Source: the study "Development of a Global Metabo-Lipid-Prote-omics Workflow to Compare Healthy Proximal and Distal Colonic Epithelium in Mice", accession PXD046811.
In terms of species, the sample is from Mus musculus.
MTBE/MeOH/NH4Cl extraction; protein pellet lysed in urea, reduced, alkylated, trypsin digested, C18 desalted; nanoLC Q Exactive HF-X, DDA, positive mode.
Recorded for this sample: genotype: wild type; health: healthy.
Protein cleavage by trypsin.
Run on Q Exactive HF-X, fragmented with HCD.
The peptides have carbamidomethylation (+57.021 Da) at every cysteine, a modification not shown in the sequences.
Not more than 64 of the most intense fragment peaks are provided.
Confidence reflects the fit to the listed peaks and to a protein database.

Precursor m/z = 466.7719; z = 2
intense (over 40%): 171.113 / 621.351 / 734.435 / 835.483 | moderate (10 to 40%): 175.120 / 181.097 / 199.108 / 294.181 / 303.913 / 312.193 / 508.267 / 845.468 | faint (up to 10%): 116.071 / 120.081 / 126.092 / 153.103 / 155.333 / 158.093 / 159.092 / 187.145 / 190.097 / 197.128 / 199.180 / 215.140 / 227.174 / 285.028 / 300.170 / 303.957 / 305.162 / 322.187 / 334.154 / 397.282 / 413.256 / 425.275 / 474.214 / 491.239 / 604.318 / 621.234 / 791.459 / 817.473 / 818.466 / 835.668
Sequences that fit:
1. PTLLWFR - 0.99
Modifications: none; Formula: C47H69N11O9; Calculated monoisotopic mass: 931.5280 Da; Explained intensity: 90%; Bond coverage: 6 of 6; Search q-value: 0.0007; Taxon: Mus musculus; Peptide ends: one end was not made by the enzyme; Order not shown by the fragments: none
Annotation:
F immonium 120.08
y1-NH3 158.09
W immonium 159.09
a2 171.11
y1 175.12
b2-H2O 181.10
internal TL-CO 187.15
internal TL-H2O 197.13
b2 199.11
internal LL-CO 199.18
internal TL 215.14
internal LL 227.17
b3-H2O 294.18
internal LW 300.17
y2-NH3 305.16
b3 312.19
y2 322.19
internal WF 334.15
a4 397.28
internal LLW 413.26
b4 425.28
y3-NH3 491.24
y3 508.27
y4 621.35
y5 734.44
y6-H2O 817.47
y6 835.48